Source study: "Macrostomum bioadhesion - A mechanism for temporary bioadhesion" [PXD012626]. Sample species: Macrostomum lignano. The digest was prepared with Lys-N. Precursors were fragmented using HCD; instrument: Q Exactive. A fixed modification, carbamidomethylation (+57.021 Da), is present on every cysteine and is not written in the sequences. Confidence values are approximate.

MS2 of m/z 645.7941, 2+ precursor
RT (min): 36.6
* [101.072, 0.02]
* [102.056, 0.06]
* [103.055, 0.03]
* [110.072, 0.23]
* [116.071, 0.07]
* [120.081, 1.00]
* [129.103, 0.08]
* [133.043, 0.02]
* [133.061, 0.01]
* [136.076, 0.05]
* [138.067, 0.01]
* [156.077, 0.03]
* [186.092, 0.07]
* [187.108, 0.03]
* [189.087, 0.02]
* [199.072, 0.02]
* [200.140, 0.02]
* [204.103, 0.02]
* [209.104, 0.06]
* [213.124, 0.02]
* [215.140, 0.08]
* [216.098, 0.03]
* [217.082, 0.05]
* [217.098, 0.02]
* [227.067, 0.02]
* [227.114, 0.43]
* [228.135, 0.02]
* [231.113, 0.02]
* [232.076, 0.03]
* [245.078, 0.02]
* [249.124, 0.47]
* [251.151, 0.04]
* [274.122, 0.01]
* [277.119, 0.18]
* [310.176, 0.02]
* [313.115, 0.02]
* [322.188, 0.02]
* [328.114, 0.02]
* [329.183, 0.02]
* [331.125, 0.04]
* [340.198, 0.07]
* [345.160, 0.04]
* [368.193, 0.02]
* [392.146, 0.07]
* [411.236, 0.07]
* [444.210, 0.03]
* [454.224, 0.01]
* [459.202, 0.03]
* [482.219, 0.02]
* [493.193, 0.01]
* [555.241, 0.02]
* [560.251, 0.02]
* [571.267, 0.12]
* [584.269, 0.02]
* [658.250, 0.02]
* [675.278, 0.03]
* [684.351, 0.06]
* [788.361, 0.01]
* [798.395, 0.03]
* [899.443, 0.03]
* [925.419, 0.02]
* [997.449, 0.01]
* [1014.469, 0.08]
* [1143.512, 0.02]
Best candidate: FEDTNLCAIHA
Probability: 99%
Formula: C55H83N15O19S | Theoretical neutral mass: 1289.5710 Da | Precursor error: +2.0 ppm | Intensity explained: 82% | Cleavages seen: 9 of 10 | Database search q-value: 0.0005 | Peptide ends: one end was not made by the enzyme | Residues whose order the peaks leave open: H10-A11
Fragment ions:
* [101.072, 0.02] (?)
* [102.056, 0.06] (imm(E))
* [103.055, 0.03] (?)
* [110.072, 0.23] (imm(H))
* [116.071, 0.07] (?)
* [120.081, 1.00] (imm(F))
* [129.103, 0.08] (?)
* [133.043, 0.02] (imm(C(cam)))
* [133.061, 0.01] (?)
* [136.076, 0.05] (?)
* [138.067, 0.01] (?)
* [156.077, 0.03] (?)
* [186.092, 0.07] (?)
* [187.108, 0.03] (?)
* [189.087, 0.02] (int DT-CO)
* [199.072, 0.02] (int DT-H2O)
* [200.140, 0.02] (int NL-CO)
* [204.103, 0.02] (?)
* [209.104, 0.06] (y2-H2O)
* [213.124, 0.02] (?)
* [215.140, 0.08] (?)
* [216.098, 0.03] (int TN)
* [217.082, 0.05] (int DT)
* [217.098, 0.02] (?)
* [227.067, 0.02] (int ED-H2O)
* [227.114, 0.43] (y2)
* [228.135, 0.02] (int NL)
* [231.113, 0.02] (?)
* [232.076, 0.03] (int CA)
* [245.078, 0.02] (int ED)
* [249.124, 0.47] (a2)
* [251.151, 0.04] (int IH)
* [274.122, 0.01] (int LC)
* [277.119, 0.18] (b2)
* [310.176, 0.02] (?)
* [313.115, 0.02] (int DTN-H2O)
* [322.188, 0.02] (y3-H2O)
* [328.114, 0.02] (?)
* [329.183, 0.02] (int TNL)
* [331.125, 0.04] (int DTN)
* [340.198, 0.07] (y3)
* [345.160, 0.04] (int LCA)
* [368.193, 0.02] (?)
* [392.146, 0.07] (b3)
* [411.236, 0.07] (y4)
* [444.210, 0.03] (int DTNL)
* [454.224, 0.01] (?)
* [459.202, 0.03] (int NLCA)
* [482.219, 0.02] (int CAIH)
* [493.193, 0.01] (b4)
* [555.241, 0.02] (?)
* [560.251, 0.02] (?)
* [571.267, 0.12] (y5)
* [584.269, 0.02] (?)
* [658.250, 0.02] (?)
* [675.278, 0.03] (?)
* [684.351, 0.06] (y6)
* [788.361, 0.01] (?)
* [798.395, 0.03] (y7)
* [899.443, 0.03] (y8)
* [925.419, 0.02] (?)
* [997.449, 0.01] (y9-NH3)
* [1014.469, 0.08] (y9)
* [1143.512, 0.02] (y10)